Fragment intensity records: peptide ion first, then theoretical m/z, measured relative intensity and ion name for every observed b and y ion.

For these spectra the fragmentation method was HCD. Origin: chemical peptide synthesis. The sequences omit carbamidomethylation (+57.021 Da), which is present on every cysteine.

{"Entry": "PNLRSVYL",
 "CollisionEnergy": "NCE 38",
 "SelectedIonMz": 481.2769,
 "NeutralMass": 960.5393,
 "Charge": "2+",
 "mzs": [864.494, 667.389, 568.320, 481.288, 132.102, 750.451, 295.165, 637.367, 212.103, 284.664, 830.452, 241.148, 334.198, 325.187],
 "intensities": [1.000, 0.700, 0.620, 0.470, 0.420, 0.310, 0.250, 0.240, 0.220, 0.210, 0.200, 0.100, 0.100, 0.080],
 "annotation": ["y7", "b6", "b5", "b4", "y1", "y6", "y2", "y5", "b2", "b5++", "b7", "b4++", "b6++", "b3"]}

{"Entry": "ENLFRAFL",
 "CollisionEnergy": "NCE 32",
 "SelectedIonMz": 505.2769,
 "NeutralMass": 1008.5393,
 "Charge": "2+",
 "mzs": [653.377, 766.461, 132.102, 506.309, 244.093, 731.383, 279.170, 660.346, 880.504],
 "intensities": [1.000, 0.650, 0.450, 0.370, 0.210, 0.120, 0.100, 0.070, 0.070],
 "annotation": ["y5", "y6", "y1", "y4", "b2", "b6", "y2", "b5", "y7"]}

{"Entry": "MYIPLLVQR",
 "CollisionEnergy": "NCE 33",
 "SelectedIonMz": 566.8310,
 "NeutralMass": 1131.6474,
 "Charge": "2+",
 "mzs": [725.467, 295.111, 363.237, 838.551, 515.330, 175.119, 628.414, 408.195, 1001.614, 402.246, 419.779, 303.178],
 "intensities": [1.000, 0.480, 0.210, 0.130, 0.090, 0.070, 0.060, 0.040, 0.040, 0.030, 0.030, 0.010],
 "annotation": ["y6", "b2", "y6++", "y7", "y4", "y1", "y5", "b3", "y8", "y3", "y7++", "y2"]}

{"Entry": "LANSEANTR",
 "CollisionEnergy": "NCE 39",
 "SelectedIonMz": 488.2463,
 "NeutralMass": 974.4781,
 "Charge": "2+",
 "mzs": [791.364, 461.247, 175.119, 677.321, 862.401, 185.128, 590.289, 390.210, 276.167],
 "intensities": [1.000, 0.770, 0.640, 0.630, 0.560, 0.500, 0.400, 0.140, 0.090],
 "annotation": ["y7", "y4", "y1", "y6", "y8", "b2", "y5", "y3", "y2"]}

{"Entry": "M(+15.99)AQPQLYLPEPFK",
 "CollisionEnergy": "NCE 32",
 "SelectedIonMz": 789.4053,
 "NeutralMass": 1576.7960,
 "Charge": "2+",
 "mzs": [1231.672, 617.329, 347.138, 391.234, 219.080, 730.413, 893.477, 1006.561, 147.113, 616.340, 294.181, 1134.619, 520.277, 685.334, 848.397, 961.481, 1359.731, 572.250, 1430.768],
 "intensities": [1.000, 0.710, 0.650, 0.510, 0.240, 0.200, 0.200, 0.160, 0.080, 0.080, 0.060, 0.060, 0.020, 0.020, 0.020, 0.020, 0.020, 0.010, 0.010],
 "annotation": ["y10", "y5", "b3", "y3", "b2", "y6", "y7", "y8", "y1", "y10++", "y2", "y9", "y4", "b6", "b7", "b8", "y11", "b5", "y12"]}

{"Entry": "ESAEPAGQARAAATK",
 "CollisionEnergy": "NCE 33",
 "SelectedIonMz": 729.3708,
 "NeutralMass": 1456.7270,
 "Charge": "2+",
 "mzs": [1041.580, 521.294, 873.490, 288.119, 944.527, 248.160, 417.162, 147.113, 585.815, 621.333, 664.849, 217.082, 319.198, 688.410, 1170.623, 1210.581, 816.469, 1311.629, 1139.544, 1241.660, 437.249, 472.767, 617.373, 390.235, 461.272, 656.318],
 "intensities": [1.000, 0.760, 0.170, 0.150, 0.110, 0.090, 0.090, 0.070, 0.070, 0.060, 0.060, 0.050, 0.050, 0.050, 0.050, 0.050, 0.040, 0.040, 0.030, 0.030, 0.020, 0.020, 0.020, 0.010, 0.010, 0.010],
 "annotation": ["y11", "y11++", "y9", "b3", "y10", "y2", "b4", "y1", "y12++", "y13++", "y14++", "b2", "y3", "y7", "y12", "b13", "y8", "b14", "b12", "y13", "y9++", "y10++", "y6", "y4", "y5", "b14++"]}

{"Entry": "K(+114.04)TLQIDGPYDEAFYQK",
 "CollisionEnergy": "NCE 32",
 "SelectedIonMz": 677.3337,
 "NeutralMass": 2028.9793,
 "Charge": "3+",
 "mzs": [900.410, 585.336, 438.235, 656.340, 1063.473, 870.468, 785.383, 580.767, 698.420, 457.277, 275.171, 813.446, 147.113, 1160.526, 344.193, 1217.547, 1332.574, 609.277, 293.171, 407.227, 1130.584, 435.738],
 "intensities": [1.000, 0.890, 0.560, 0.560, 0.540, 0.500, 0.450, 0.380, 0.350, 0.290, 0.230, 0.220, 0.200, 0.200, 0.180, 0.160, 0.110, 0.090, 0.040, 0.030, 0.030, 0.020],
 "annotation": ["y7", "b4", "y3", "y5", "y8", "b7", "y6", "y9++", "b5", "b3", "y2", "b6", "y1", "y9", "b2", "y10", "y11", "y10++", "b4++", "b6++", "b9", "b7++"]}

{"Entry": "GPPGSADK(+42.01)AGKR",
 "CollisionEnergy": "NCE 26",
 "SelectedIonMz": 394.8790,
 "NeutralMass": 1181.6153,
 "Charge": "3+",
 "mzs": [514.778, 155.081, 466.251, 437.741, 601.378, 931.496, 175.119, 431.272, 716.405, 874.474, 360.235, 394.225, 787.442, 301.193],
 "intensities": [1.000, 0.160, 0.120, 0.050, 0.050, 0.050, 0.030, 0.030, 0.030, 0.030, 0.020, 0.020, 0.020, 0.010],
 "annotation": ["y10++", "b2", "y9++", "y8++", "y5", "y9", "y1", "y4", "y6", "y8", "y3", "y7++", "y7", "y5++"]}

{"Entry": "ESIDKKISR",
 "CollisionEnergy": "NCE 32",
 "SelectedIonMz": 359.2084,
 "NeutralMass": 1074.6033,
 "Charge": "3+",
 "mzs": [375.235, 503.330, 262.151, 316.216, 373.730, 746.452, 175.119, 631.425, 430.272, 473.788, 252.169, 217.082],
 "intensities": [1.000, 0.990, 0.540, 0.420, 0.420, 0.250, 0.230, 0.150, 0.120, 0.120, 0.060, 0.020],
 "annotation": ["y3", "y4", "y2", "y5++", "y6++", "y6", "y1", "y5", "y7++", "y8++", "y4++", "b2"]}

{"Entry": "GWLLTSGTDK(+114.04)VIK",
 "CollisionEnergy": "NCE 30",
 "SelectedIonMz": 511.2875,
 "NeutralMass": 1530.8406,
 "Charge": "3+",
 "mzs": [244.108, 1062.579, 961.531, 531.793, 874.499, 147.113, 588.335, 357.192, 481.269, 644.877, 716.430, 260.197, 817.478, 601.403, 658.356, 437.753, 359.265, 409.243, 571.324, 1175.663, 470.276, 816.425],
 "intensities": [1.000, 0.450, 0.420, 0.330, 0.240, 0.180, 0.180, 0.140, 0.140, 0.130, 0.110, 0.090, 0.090, 0.070, 0.060, 0.050, 0.030, 0.020, 0.020, 0.020, 0.010, 0.010],
 "annotation": ["b2", "y9", "y8", "y9++", "y7", "y1", "y10++", "b3", "y8++", "y11++", "y5", "y2", "y6", "y4", "b6", "y7++", "y3", "y6++", "b5", "y10", "b4", "b8"]}

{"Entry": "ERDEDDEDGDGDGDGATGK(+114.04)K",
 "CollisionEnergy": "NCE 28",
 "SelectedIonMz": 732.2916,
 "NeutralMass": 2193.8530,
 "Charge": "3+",
 "mzs": [547.320, 675.378, 1004.344, 847.427, 889.317, 1176.392, 760.274, 446.272, 510.241, 618.357, 1019.475, 790.405, 962.454, 596.265, 674.724, 1061.365, 1348.441, 588.700, 653.779, 530.221, 645.247, 147.113, 424.217],
 "intensities": [1.000, 0.970, 0.970, 0.930, 0.810, 0.760, 0.660, 0.600, 0.540, 0.510, 0.390, 0.340, 0.310, 0.300, 0.300, 0.300, 0.260, 0.250, 0.250, 0.230, 0.190, 0.170, 0.160],
 "annotation": ["y4", "y6", "b8", "y8", "b7", "b10", "b6", "y3", "y10++", "y5", "y10", "y7", "y9", "y12++", "b12++", "b9", "b12", "b10++", "y13++", "b4", "b5", "y1", "y8++"]}

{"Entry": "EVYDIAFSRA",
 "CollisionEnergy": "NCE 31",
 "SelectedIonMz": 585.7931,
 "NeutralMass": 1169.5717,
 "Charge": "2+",
 "mzs": [551.294, 942.468, 779.405, 664.378, 480.257, 229.118, 333.188, 507.209, 392.182, 246.156, 1041.536, 925.430],
 "intensities": [1.000, 0.790, 0.540, 0.510, 0.450, 0.220, 0.110, 0.060, 0.040, 0.030, 0.020, 0.010],
 "annotation": ["y5", "y8", "y7", "y6", "y4", "b2", "y3", "b4", "b3", "y2", "y9", "b8"]}

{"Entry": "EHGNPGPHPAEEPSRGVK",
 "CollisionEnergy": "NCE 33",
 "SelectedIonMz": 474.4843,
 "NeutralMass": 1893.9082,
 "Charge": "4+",
 "mzs": [535.285, 643.389, 729.378, 322.198, 486.588, 267.109, 1069.564, 147.113, 901.474, 357.193, 972.511, 592.247, 562.249, 772.431, 680.852, 438.173, 486.759, 546.336, 497.728, 603.815, 652.341, 324.130, 413.683, 435.230, 454.237, 589.296, 826.359, 268.117, 296.627, 386.719, 451.241, 583.608, 689.300, 303.203, 459.304, 550.585, 524.602],
 "intensities": [1.000, 0.790, 0.640, 0.550, 0.460, 0.430, 0.380, 0.320, 0.280, 0.250, 0.220, 0.210, 0.200, 0.200, 0.180, 0.170, 0.160, 0.140, 0.130, 0.130, 0.120, 0.080, 0.080, 0.060, 0.060, 0.060, 0.060, 0.050, 0.050, 0.050, 0.050, 0.050, 0.050, 0.040, 0.040, 0.040, 0.030],
 "annotation": ["y10++", "y6", "y14++", "y6++", "y14+++", "b2", "y10", "y1", "y8", "y10+++", "y9", "b6", "b11++", "y7", "y13++", "b4", "y9++", "y5", "b10++", "y11++", "y12++", "b3", "b8++", "y12+++", "y13+++", "y17+++", "b8", "b5++", "b6++", "y7++", "y8++", "b17+++", "b7", "y3", "y4", "b16+++", "y15+++"]}